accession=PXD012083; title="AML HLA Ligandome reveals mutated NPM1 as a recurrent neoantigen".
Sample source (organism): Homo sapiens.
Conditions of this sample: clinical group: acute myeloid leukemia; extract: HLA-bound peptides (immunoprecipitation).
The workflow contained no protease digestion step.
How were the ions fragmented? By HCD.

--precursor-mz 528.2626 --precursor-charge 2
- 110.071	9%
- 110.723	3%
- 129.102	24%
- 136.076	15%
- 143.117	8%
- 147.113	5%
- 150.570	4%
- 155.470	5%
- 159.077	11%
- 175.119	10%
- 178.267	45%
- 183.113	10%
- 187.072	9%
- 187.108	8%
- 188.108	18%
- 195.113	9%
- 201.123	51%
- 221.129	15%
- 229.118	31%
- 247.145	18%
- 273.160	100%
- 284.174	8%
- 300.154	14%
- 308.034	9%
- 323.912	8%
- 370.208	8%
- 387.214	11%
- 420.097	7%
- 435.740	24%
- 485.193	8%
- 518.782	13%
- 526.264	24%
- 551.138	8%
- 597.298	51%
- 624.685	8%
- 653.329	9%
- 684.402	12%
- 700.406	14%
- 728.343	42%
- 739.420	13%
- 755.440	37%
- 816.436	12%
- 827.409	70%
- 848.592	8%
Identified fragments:
  136.076 Imm-Y
  175.119 y1
  201.123 a2
  229.118 b2
  526.264 y4
  597.298 y5
  728.343 y6
  827.409 y7
Putative peptide: EVVMATYSR, firm
Modified residues: none
Theoretical neutral mass: 1054.5117 Da
Mass error: -1.0 ppm
From protein: Retinoblastoma-associated protein (RB1, P06400)
Position in protein: 492-500
Organism: Homo sapiens
Observed mass: 1054.511 Da
Residues the ladder does not order: E1-V2, T6-S8